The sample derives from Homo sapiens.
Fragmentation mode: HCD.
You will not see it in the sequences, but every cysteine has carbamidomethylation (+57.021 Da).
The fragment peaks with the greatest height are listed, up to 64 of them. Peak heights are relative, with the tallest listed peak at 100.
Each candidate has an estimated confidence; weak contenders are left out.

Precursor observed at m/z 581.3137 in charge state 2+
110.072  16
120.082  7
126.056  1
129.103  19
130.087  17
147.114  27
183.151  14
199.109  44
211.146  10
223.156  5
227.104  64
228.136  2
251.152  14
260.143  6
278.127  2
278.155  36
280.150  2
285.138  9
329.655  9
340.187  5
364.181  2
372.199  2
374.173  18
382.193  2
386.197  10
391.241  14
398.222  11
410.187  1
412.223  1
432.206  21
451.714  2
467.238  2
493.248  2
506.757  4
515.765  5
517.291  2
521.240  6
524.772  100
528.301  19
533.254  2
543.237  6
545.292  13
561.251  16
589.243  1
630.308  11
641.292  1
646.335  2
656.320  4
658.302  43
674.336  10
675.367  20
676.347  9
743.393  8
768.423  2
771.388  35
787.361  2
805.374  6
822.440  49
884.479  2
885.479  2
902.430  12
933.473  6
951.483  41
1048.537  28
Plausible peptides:
1) IPEFFHIMK [0.99]
Modifications: none | Calculated mass: 1160.6052 Da | Mass error: +6.5 ppm | Backbone bonds with an ion: 8 of 8 | From protein: L-aminoadipate-semialdehyde dehydrogenase-phosphopantetheinyl transferase (AASDHPPT, Q9NRN7) | Location: 141-149 | Taxon: Homo sapiens | Measured neutral mass: 1160.613 Da | Order not fixed by the main ion series: none
Annotated peaks:
- immonium H, 110.072
- immonium F, 120.082
- y1-H2O+, 129.103
- y1-NH3+, 130.087
- y1+, 147.114
- a2+, 183.151
- int(PE-CO), 199.109
- b2+, 211.146
- int(HI-CO), 223.156
- int(PE), 227.104
- int(HI), 251.152
- y2-H2O+, 260.143
- y2+, 278.155
- int(FH), 285.138
- b3+, 340.187
- int(PEF), 374.173
- int(HIM), 382.193
- b6++, 386.197
- y3+, 391.241
- int(FHI), 398.222
- int(FFH), 432.206
- y7-H2O++, 467.238
- y8-H2O++, 515.765
- int(PEFF), 521.240
- y8++, 524.772
- y4+, 528.301
- int(FFHI), 545.292
- int(EFFH), 561.251
- int(PEFFH), 658.302
- y5+, 675.367
- a6+, 743.393
- b6+, 771.388
- y6+, 822.440
- b7+, 884.479
- b7+ 13C, 885.479
- y7-H2O+, 933.473
- y7+, 951.483
- y8+, 1048.537